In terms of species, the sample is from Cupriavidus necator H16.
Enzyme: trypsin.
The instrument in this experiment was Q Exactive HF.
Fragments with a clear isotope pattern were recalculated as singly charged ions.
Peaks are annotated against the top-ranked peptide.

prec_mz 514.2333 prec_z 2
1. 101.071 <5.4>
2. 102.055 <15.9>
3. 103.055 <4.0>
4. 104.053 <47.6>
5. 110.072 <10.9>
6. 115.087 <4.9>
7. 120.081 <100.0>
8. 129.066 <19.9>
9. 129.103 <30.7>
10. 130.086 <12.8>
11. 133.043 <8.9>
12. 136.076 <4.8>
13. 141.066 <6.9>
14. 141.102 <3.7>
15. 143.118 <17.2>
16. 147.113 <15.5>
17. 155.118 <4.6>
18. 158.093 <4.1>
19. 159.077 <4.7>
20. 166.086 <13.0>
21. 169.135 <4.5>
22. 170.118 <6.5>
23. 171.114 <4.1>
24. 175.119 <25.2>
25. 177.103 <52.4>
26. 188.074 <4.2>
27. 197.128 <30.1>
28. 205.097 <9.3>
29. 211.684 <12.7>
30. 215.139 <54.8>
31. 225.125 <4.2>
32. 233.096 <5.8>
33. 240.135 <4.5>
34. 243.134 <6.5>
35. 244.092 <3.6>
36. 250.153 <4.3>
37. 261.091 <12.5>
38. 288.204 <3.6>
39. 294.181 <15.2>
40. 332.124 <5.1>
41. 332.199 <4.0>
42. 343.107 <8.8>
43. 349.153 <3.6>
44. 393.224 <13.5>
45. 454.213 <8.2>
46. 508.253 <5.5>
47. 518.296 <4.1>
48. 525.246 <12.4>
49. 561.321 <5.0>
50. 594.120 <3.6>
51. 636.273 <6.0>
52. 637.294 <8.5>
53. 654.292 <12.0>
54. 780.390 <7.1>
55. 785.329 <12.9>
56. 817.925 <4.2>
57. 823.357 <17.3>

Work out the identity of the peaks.
147.113 = y_1 | 294.181 = y_2 | 454.213 = y_3 | 525.246 = y_4 | 654.292 = y_5 | 785.329 = y_6 | 243.134 = b_2 | 129.103 = y_1-H2O | 130.086 = y_1-NH3 | 636.273 = y_5-H2O | 225.125 = b_2-H2O | 102.055 = a_1 | 215.139 = a_2 | 233.096 = int ME-CO | 261.091 = int ME | 104.053 = imm(M) | 120.081 = imm(F) | 133.043 = imm(C(cam))

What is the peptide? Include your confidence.
1) EIMEAC[Carbamidomethyl]FK | 0.99

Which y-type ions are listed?
y1, y2, y3, y4, y5 and y6.

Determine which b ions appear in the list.
b2.

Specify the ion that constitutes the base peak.
m/z 120.081, ion imm(F), the immonium ion of phenylalanine.

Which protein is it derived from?
ABC transporter substrate-binding protein (H16_A3688, Q0K5H6), residues 321 to 328.